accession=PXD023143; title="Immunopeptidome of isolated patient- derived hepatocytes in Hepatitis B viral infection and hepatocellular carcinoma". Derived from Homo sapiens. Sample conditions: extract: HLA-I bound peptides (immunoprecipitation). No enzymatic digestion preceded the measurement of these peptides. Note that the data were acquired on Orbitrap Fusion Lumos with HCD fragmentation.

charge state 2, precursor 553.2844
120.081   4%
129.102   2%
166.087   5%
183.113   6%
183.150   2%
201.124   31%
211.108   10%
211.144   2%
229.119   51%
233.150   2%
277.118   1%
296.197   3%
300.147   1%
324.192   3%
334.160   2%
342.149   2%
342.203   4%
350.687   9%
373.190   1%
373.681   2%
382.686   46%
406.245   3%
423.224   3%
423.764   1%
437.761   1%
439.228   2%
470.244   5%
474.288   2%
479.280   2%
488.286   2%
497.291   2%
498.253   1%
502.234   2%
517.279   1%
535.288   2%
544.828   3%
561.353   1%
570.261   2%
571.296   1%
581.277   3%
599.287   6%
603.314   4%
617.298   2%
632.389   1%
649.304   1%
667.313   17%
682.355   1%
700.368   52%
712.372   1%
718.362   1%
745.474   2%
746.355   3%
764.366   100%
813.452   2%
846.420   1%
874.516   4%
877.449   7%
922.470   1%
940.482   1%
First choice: EVIPPM[Oxidation]KEF
Assignment confidence: 0.99
Runners-up: none
Modified residues: oxidation on M6; Calculated monoisotopic mass: 1104.5525 Da; Error: +1.5 ppm; Intensity explained: 88%; Backbone bonds with an ion: 6 of 8; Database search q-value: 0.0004; Protein: NADH dehydrogenase [ubiquinone] 1 beta subcomplex subunit 6 (NDUFB6, O95139); Location: 115-123; Order not shown by the fragments: E1-V2, K7-E8
Assignments:
166.09 → y1 +F
423.22 → y3 +KE
570.26 → y4 +M[Oxidation]
667.31 → y5 +P
334.16 → y5^2
764.37 → y6 +P
382.69 → y6^2
877.45 → y7 +I
439.23 → y7^2
229.12 → b2 +EV
342.20 → b3 +I
940.48 → b8
277.12 → y2-18
603.31 → y5-64
649.30 → y5-18
700.37 → y6-64
746.36 → y6-18
350.69 → y6-64^2
373.68 → y6-18^2
813.45 → y7-64
211.11 → b2-18
324.19 → b3-18
922.47 → b8-18
201.12 → a2
183.15 → internal IP-28
211.14 → internal IP
342.15 → internal PPM[Oxidation]
373.19 → internal PM[Oxidation]K
470.24 → internal PPM[Oxidation]K
502.23 → internal PM[Oxidation]KE
599.29 → internal PPM[Oxidation]KE
120.08 → immonium F